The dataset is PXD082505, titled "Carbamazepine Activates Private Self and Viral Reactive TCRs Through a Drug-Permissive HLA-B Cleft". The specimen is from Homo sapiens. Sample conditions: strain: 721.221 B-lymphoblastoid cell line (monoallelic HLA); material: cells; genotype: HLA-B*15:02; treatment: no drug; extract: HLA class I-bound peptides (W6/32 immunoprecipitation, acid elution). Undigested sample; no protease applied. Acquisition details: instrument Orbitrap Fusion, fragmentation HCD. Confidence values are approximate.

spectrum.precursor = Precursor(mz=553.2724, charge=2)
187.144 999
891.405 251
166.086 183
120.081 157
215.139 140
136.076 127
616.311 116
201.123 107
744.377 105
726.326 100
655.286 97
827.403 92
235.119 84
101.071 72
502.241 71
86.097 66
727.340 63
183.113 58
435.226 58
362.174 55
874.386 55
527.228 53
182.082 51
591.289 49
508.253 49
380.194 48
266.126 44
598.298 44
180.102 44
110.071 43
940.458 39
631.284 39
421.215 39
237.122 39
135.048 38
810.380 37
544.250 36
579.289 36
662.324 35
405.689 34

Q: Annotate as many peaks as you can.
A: 166.086 = y1, 237.122 = y2, 502.241 = y4, 631.284 = y5, 891.405 = y7, 215.139 = b2, 362.174 = b3, 940.458 = b8, 727.340 = y6-NH3, 827.403 = y7-CH4SO, 187.144 = a2, 266.126 = HQ internal, 380.194 = LEH internal, 508.253 = LEHQ internal, 527.228 = M(ox)LEH internal, 86.097 = immonium L/I, 101.071 = immonium Q, 110.071 = immonium H, 120.081 = immonium F

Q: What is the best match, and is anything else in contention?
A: TLM(ox)LEHQAF
Estimated probability: 99%

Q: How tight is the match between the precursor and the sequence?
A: Calculation gives m/z 553.2710, hence an error of +2.6 ppm.

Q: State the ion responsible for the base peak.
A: The annotation at m/z 187.144 is a2, which stands for the first 2 residues (TL), charge 1+, minus CO.

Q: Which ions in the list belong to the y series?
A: y1, y2, y4, y5 and y7.

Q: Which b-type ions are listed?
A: b2, b3 and b8.